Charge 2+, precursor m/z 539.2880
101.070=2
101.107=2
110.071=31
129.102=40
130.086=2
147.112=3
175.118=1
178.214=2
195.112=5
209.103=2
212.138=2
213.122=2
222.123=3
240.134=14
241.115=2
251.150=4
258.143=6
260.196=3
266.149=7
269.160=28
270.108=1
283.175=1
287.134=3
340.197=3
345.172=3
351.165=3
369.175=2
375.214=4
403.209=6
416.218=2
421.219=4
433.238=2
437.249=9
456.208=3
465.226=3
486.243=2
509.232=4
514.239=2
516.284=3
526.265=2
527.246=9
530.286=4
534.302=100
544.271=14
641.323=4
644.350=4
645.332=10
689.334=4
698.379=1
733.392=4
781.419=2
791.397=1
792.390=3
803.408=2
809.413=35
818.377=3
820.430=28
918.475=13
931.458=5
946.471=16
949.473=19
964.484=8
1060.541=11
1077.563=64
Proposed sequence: KESAQPPAHL (confidence 0.99)
Chemical formula: C47H76N14O15
Precursor mass error: -0.0 ppm
Matched intensity: 79%
Backbone bonds with an ion: 8 of 9
Order not shown by the fragments: A4-Q5
Marked peaks: 101.070 (Q immonium); 101.107 (a1); 110.071 (H immonium); 195.112 (int. PP); 209.103 (int. AH); 240.134 (b2-H2O); 241.115 (b2-NH3); 251.150 (y2-H2O); 258.143 (b2); 266.149 (int. PPA); 269.160 (y2); 287.134 (int. SAQ); 340.197 (y3); 345.172 (b3); 403.209 (int. PPAH); 437.249 (y4); 465.226 (b9-NH3²⁺); 526.265 (b5-H2O); 527.246 (b5-NH3); 530.286 (p-H2O²⁺); 534.302 (y5); 544.271 (b5); 641.323 (b6); 645.332 (y6-NH3); 733.392 (y7); 781.419 (a8); 791.397 (b8-H2O); 792.390 (b8-NH3); 803.408 (y8-NH3); 809.413 (b8); 820.430 (y8); 918.475 (a9); 931.458 (y9-H2O); 946.471 (b9); 949.473 (y9); 1077.563 (p)

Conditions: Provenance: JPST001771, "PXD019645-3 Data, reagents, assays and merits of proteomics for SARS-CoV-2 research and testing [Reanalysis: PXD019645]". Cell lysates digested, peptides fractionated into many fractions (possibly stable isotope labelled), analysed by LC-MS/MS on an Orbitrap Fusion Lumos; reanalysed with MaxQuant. Experimental condition: material: cells. Digestion enzyme: trypsin. Which instrument? Orbitrap Fusion Lumos.